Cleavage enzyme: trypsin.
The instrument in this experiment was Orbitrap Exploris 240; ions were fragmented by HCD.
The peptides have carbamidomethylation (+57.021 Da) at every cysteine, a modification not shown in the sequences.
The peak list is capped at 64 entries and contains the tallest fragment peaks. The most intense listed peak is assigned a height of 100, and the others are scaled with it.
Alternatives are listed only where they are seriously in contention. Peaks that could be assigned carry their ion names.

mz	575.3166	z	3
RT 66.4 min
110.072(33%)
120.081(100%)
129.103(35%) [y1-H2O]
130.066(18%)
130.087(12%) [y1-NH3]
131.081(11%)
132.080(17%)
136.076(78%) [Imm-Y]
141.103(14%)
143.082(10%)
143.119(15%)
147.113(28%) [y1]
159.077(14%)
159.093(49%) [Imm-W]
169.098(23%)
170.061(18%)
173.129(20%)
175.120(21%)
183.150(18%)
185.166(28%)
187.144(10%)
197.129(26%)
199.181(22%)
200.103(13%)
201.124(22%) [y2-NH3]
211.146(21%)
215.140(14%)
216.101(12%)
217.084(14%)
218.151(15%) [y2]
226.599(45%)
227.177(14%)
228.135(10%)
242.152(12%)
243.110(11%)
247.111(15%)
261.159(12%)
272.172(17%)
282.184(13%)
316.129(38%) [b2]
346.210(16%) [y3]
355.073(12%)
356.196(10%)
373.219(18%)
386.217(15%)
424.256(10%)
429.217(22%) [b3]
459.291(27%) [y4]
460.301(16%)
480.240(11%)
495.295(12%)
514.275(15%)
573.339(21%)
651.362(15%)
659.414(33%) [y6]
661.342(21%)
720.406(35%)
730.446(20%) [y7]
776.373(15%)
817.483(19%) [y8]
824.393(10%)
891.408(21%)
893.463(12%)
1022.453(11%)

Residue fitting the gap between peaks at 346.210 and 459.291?
The residue mass of leucine or isoleucine (L/I) is 113.084, which matches the gap of 113.081.

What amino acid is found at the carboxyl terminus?
Lysine, written K.

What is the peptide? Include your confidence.
- WELIYTTSASILQAK | 99%

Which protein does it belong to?
Probable plastid-lipid-associated protein 4, chloroplastic (PAP4, Q9LU85), residues 125 to 139; the same sequence is also encoded elsewhere (other genes: 3).

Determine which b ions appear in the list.
b2 and b3.

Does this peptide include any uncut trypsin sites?
Missed sites: 0.